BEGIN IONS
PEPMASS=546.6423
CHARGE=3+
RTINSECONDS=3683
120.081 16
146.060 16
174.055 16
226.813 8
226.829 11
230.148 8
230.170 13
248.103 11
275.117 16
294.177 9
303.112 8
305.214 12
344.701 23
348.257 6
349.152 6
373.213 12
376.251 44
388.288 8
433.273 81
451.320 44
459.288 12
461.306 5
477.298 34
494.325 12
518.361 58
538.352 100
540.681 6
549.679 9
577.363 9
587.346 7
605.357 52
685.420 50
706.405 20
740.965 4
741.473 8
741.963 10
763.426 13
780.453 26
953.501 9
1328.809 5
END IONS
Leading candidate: [TMTpro]-ATQTGW[Trp->Kynurenin]FSK[TMTpro]
Confidence: 0.90
Competing matches: none
Modified residues: a TMTpro tag on the N-terminus, oxidation to kynurenine on W6 and a TMTpro tag on K9; Formula: C62[13C]14H118N14[15N]4O21; Calculated mass: 1636.9070 Da; Backbone bonds with an ion: 8 of 8
Fragment matches: 451.320: y1, 538.352: y2, 685.420: y3, 376.251: b1, 477.298: b2, 605.357: b3, 706.405: b4, 763.426: b5, 953.501: b6, 459.288: b2-H2O, 587.346: b3-H2O, 348.257: a1, 577.363: a3, 248.103: int GW[Trp->Kynurenin], 349.152: int TGW[Trp->Kynurenin], 120.081: immonium F, 305.214: cleaved tag

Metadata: Protein cleavage by trypsin. Mass spectrometer used: Orbitrap Fusion Lumos.